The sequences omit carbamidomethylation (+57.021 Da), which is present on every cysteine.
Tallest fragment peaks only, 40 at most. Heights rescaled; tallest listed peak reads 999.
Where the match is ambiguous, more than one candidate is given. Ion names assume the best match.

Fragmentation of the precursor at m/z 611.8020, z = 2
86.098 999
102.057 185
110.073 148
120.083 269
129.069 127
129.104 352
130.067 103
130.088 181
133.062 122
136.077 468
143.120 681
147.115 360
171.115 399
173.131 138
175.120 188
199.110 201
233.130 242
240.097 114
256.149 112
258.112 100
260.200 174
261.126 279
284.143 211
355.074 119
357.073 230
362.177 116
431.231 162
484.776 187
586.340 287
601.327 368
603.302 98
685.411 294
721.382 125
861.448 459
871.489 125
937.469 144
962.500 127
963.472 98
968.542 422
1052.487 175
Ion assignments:
imm(L/I): 86.098
a2: 143.120
b2: 171.115
y1: 147.115
y1-H2O: 129.104
imm(F): 120.083
imm(E): 102.057
y1-NH3: 130.088
y9: 1052.487
y2: 260.200
y6: 721.382
Proposed peptide: GIDSECGPFIK
Certainty: 0.80
Lower-ranked matches: anything else (0.20)

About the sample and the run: Sample source (organism): Homo sapiens. Experimental condition: strain: HK-2; material: cells; treatment: sodium oxalate. Protease: trypsin. The instrument in this experiment was Q Exactive; ions were fragmented by HCD.